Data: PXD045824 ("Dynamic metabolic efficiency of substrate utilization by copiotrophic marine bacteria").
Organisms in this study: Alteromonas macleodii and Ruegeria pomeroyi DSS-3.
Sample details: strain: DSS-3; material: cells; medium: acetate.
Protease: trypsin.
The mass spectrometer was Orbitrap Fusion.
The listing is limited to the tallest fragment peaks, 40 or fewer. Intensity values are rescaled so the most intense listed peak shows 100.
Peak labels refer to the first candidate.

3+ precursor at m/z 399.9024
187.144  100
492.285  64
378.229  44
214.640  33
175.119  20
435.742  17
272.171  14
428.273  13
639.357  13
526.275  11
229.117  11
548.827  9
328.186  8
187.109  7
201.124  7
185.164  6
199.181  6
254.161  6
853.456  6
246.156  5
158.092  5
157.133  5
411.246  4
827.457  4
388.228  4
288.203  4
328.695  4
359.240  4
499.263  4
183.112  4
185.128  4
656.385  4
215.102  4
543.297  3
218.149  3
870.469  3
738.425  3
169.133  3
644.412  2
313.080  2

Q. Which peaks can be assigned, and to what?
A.
175.119 → y1+ +R
272.171 → y2+ +P
428.273 → y3+ +R
214.640 → y3++
543.297 → y4+ +D
656.385 → y5+ +L
328.695 → y5++
378.229 → y6++ +V
435.742 → y7++ +D
492.285 → y8++ +L
548.827 → y9++ +L
158.092 → y1-NH3+
254.161 → y2-H2O+
411.246 → y3-NH3+
526.275 → y4-NH3+
639.357 → y5-NH3+
738.425 → y6-NH3+
853.456 → y7-NH3+
187.144 → a2+
187.109 → internal DV-CO
201.124 → internal LD-CO
215.102 → internal DV
229.117 → internal LD
328.186 → internal LDV

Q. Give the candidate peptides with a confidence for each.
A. TLLDVLDRPR
Assignment confidence: firm

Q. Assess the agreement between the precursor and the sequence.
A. The error is -2.0 ppm relative to the theoretical m/z of 399.9032.

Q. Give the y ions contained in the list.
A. y1, y2, y3, y4, y5, y6, y7, y8 and y9.

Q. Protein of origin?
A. Transcriptional regulator, MarR family (SPO1453, Q5LTG1, Ruegeria pomeroyi), residues 140 to 149.